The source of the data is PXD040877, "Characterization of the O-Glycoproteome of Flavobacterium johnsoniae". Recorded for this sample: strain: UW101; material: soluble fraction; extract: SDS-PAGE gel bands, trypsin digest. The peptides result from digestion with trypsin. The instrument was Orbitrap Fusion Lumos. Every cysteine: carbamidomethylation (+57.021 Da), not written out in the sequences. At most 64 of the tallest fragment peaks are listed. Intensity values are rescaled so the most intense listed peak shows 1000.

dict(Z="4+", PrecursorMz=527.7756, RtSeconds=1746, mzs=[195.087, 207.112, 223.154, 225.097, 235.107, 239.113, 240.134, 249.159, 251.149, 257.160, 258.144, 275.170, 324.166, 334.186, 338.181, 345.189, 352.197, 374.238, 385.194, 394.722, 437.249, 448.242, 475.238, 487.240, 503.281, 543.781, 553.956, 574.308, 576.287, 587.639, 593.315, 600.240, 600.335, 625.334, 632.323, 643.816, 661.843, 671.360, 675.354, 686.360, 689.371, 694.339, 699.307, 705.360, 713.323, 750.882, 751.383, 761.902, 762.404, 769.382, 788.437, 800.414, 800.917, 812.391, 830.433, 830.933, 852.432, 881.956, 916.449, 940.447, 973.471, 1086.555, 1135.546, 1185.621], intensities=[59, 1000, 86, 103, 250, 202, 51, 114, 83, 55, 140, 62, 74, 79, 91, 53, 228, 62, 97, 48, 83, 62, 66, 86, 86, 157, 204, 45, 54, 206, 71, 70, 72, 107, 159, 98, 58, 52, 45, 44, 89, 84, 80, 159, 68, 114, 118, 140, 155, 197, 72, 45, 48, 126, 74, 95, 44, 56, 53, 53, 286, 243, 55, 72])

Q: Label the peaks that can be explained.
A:
207.112  a2+
973.471  y8+
235.107  b2+
1086.555  y9+
352.197  internal LTH
587.639  y15+++
553.956  y14+++
239.113  internal TH
769.382  y6+
632.323  y5+
705.360  y12++
543.781  y9++
762.404  y13++ M+1
761.902  y13++
258.144  y2-NH3+
625.334  y16+++
225.097  internal SH
385.194  y6++
830.933  y14++ M+1
338.181  internal HIS
487.240  y8++
503.281  y4+
223.154  internal HI-CO
437.249  internal ISHV
251.149  internal HI
334.186  internal LTH-H2O
830.433  y14++
324.166  internal SHV
1185.621  y10+
593.315  y10++
475.238  internal HISH
275.170  y2+
374.238  y3+
661.843  y11++
257.160  y2-H2O+
916.449  y7+

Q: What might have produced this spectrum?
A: AYLTHISHVLGFHEEVQK [0.99]

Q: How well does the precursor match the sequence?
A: theoretical_mz=527.7785; error=-5.6 ppm.